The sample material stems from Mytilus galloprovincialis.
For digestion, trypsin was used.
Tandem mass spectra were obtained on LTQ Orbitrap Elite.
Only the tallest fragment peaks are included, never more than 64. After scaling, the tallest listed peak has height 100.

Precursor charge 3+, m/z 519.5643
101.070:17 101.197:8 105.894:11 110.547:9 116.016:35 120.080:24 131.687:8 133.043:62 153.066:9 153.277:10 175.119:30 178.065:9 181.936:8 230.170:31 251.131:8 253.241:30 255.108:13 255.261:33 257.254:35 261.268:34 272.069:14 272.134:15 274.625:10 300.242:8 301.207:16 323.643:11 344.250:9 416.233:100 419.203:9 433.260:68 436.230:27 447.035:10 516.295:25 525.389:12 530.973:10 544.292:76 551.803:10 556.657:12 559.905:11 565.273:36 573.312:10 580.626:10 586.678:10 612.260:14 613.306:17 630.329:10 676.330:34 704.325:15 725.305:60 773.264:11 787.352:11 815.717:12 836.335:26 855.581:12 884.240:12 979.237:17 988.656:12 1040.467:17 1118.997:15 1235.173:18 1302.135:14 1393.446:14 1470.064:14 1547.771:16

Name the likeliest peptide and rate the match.
(tmt)-ADQC(cam)QC(cam)EFNR (99%)

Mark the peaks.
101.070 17 immonium Q
101.197 8 n/a
105.894 11 n/a
110.547 9 n/a
116.016 35 n/a
120.080 24 immonium F
131.687 8 n/a
133.043 62 immonium C(cam)
153.066 9 n/a
153.277 10 n/a
175.119 30 y1+
178.065 9 n/a
181.936 8 n/a
230.170 31 whole tag
251.131 8 n/a
253.241 30 n/a
255.108 13 n/a
255.261 33 n/a
257.254 35 n/a
261.268 34 n/a
272.069 14 n/a
272.134 15 y2-NH3+
274.625 10 y4-NH3++
300.242 8 n/a
301.207 16 b1+
323.643 11 n/a
344.250 9 n/a
416.233 100 b2+
419.203 9 y3-NH3+
433.260 68 n/a
436.230 27 y3+
447.035 10 n/a
516.295 25 a3+
525.389 12 n/a
530.973 10 n/a
544.292 76 b3+
551.803 10 n/a
556.657 12 n/a
559.905 11 n/a
565.273 36 y4+
573.312 10 n/a
580.626 10 n/a
586.678 10 n/a
612.260 14 n/a
613.306 17 n/a
630.329 10 n/a
676.330 34 a4+
704.325 15 b4+
725.305 60 y5+
773.264 11 n/a
787.352 11 n/a
815.717 12 n/a
836.335 26 y6-NH3+
855.581 12 n/a
884.240 12 n/a
979.237 17 n/a
988.656 12 n/a
1040.467 17 n/a
1118.997 15 n/a
1235.173 18 n/a
1302.135 14 n/a
1393.446 14 n/a
1470.064 14 n/a
1547.771 16 n/a

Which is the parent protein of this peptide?
SCO-spondin (MGAL_10B040589, A0A8B6DPQ0), residues 553 to 562.

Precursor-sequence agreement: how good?
The theoretical value, m/z 519.5643, yields a relative error of 0.0 ppm.